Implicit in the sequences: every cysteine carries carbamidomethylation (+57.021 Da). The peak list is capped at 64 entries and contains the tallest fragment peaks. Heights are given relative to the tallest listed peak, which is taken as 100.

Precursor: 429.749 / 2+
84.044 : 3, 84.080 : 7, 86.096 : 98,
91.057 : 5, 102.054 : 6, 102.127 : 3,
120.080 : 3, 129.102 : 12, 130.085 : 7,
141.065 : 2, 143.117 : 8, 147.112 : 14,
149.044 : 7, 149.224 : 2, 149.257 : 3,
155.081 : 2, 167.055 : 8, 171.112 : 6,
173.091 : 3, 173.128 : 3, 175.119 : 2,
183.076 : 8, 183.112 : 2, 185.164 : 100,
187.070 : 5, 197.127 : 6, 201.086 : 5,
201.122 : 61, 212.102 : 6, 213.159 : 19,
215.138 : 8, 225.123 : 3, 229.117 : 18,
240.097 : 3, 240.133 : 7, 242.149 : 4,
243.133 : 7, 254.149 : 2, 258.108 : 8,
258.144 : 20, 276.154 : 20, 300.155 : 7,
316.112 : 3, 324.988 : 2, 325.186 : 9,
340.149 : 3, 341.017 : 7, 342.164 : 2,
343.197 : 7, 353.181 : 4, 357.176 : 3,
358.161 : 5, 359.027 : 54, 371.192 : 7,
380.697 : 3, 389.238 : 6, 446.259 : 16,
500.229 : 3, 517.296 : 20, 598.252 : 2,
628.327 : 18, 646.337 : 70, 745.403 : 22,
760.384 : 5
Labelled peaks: 84.044 imm. E-H2O, 84.080 imm. K-NH3, 86.096 imm. L/I, 102.054 imm. E, 129.102 y1-H2O, 130.085 y1-NH3, 143.117 int. GL-CO, 147.112 y1, 171.112 int. GL, 173.091 int. EA-CO, 183.076 int. EA-H2O, 185.164 a2, 201.086 int. EA, 201.122 int. VE-CO, 213.159 b2, 215.138 int. LE-CO, 225.123 int. LE-H2O, 229.117 int. VE, 240.097 int. EAG-H2O, 242.149 int. AGL, 243.133 int. LE, 258.108 int. EAG, 258.144 y2-H2O, 276.154 y2, 300.155 int. VEA, 357.176 int. VEAG, 371.192 int. EAGL, 389.238 y3, 446.259 y4, 517.296 y5, 628.327 y6-H2O, 646.337 y6, 745.403 y7
Rank 1: LVEAGLEK
Posterior probability: 0.99
Molecular formula: C38H67N9O13
Share of listed intensity explained: 78%
Backbone bonds with an ion: 7 of 7
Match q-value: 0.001
Taxon: Methanococcus maripaludis
Order taken from the database: none

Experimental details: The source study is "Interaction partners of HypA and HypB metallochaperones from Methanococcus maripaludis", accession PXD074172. The sample under study is from Methanococcus maripaludis. The study identifies proteins that interact with the nickel metallochaperones HypA and HypB in the methanogen Methanococcus maripaludis. Strep-tagged HypA or HypB was overexpressed in M. maripaludis and affinity purified, and co-purifying proteins were identified by LC-MS/MS. Conditions of this sample: material: Strep-Tactin affinity-purified protein complexes. Peptides were produced with trypsin as the protease. The mass spectrometer was Orbitrap Fusion Lumos.